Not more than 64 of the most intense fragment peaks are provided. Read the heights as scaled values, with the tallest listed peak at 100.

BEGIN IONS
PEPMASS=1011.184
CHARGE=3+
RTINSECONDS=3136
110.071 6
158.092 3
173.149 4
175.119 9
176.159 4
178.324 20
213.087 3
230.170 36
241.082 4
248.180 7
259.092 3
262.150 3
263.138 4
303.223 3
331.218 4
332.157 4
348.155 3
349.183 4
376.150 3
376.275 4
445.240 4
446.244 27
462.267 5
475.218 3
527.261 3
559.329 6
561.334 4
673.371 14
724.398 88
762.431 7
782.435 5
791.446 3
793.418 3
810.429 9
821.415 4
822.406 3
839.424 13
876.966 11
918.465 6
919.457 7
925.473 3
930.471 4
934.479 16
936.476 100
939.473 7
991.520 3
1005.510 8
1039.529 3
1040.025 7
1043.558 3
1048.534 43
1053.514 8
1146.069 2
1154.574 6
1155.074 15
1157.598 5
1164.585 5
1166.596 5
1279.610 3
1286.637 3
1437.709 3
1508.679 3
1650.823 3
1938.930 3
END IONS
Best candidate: [TMT6plex]-TDLNHENLK[TMT6plex]GGDDLDPN[Deamidated]YVLSSR [very strong, 99%]
PTMs: a TMT 6/10/11-plex tag on the N-terminus, a TMT 6/10/11-plex tag on K9 and deamidation on N17; Monoisotopic mass: 3030.5300 Da; Cleavages seen: 19 of 22; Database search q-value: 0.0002; Protein: Creatine kinase M-type (Ckm, P07310); Location: 108-130; Precursor neutral mass: 3030.530 Da
Labelled peaks:
y1 175.119
y2 262.150
y3 349.183
y4 462.267
y5 561.334
y6 724.398
y7 839.424
y8 936.476
y10 1164.585
y11 1279.610
y14 1508.679
b1 331.218
b2 446.244
b3 559.329
b4 673.371
b5 810.429
b6 939.473
b7 1053.514
b7^2 527.261
b8 1166.596
b9^2 762.431
b12^2 876.966
b13^2 934.479
b15^2 1048.534
b17^2 1154.574
y1-17 158.092
y3-17 332.157
y4-17 445.240
y7-18 821.415
y8-18 918.465
y8-17 919.457
b10-17^2 782.435
b13-18^2 925.473
b15-18^2 1039.529
b15-17^2 1040.025
b17-17^2 1146.069
a1 303.223
precursor-17^3 1005.510
int DP 213.087
int YV 263.138
int PN[Deamidated]Y 376.150
int PN[Deamidated]YV 475.218
Imm-H 110.071
tag ion 230.170
b17^2 iso1 1155.074

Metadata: Species sampled: Mus musculus. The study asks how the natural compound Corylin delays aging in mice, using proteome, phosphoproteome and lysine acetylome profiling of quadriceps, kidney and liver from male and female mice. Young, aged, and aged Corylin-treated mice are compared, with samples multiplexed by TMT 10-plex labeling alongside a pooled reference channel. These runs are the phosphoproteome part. Protease for the digest: trypsin. Data acquired on Orbitrap Fusion Lumos.